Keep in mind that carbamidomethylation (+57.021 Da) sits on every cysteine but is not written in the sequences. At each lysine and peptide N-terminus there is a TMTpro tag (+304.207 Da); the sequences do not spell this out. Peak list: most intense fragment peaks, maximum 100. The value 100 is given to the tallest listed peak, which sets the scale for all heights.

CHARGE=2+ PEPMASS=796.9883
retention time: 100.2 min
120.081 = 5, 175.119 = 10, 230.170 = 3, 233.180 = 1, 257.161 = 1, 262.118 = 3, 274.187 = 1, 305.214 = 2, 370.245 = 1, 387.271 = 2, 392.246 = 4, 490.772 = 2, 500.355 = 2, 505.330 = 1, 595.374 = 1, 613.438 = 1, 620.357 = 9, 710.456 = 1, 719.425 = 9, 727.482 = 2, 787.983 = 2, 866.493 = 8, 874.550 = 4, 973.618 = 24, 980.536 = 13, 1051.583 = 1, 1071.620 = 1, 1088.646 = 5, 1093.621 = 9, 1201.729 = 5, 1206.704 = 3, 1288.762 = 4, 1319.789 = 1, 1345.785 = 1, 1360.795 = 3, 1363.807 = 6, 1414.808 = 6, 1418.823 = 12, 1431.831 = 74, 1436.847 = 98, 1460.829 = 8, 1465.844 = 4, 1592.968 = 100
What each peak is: 1592.968 -> precursor; 973.618 -> y8; 980.536 -> b6; 175.119 -> y1; 719.425 -> b4; 1093.621 -> b7; 620.357 -> b3; 866.493 -> b5; 1088.646 -> y9; 1201.729 -> y10; 120.081 -> imm F; 874.550 -> y7; 392.246 -> b1; 1206.704 -> b8; 500.355 -> y4; 787.983 -> precursor-H2O++; 727.482 -> y6; 305.214 -> tag ion; 387.271 -> y3; 613.438 -> y5; 257.161 -> y2-NH3; 274.187 -> y2; 710.456 -> y6-NH3; 370.245 -> y3-NH3; 1319.789 -> b9; 505.330 -> b2; 1071.620 -> y9-NH3
First choice: SLDVFNIILVR (99%)
Molecular formula: C68[13C]7H126N16[15N]2O19; Monoisotopic mass: 1591.9622 Da; Precursor mass error: -0.1 ppm; Bond coverage: 10 of 10; Protein: Vacuolar protein sorting 13 homolog C (Vps13c, A0A8I5ZMR7); Taxon: Rattus norvegicus; Observed mass: 1591.962 Da; Order taken from the database: none

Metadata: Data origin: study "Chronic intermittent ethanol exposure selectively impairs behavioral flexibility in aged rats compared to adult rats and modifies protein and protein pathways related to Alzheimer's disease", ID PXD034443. The sample comes from Rattus norvegicus. Experimental condition: material: hippocampus; time: young adult (8 weeks old at start); tmt mix: ethanol gavage and water gavage rats; fraction: 22. Enzyme: trypsin. Instrument of acquisition: Q Exactive HF.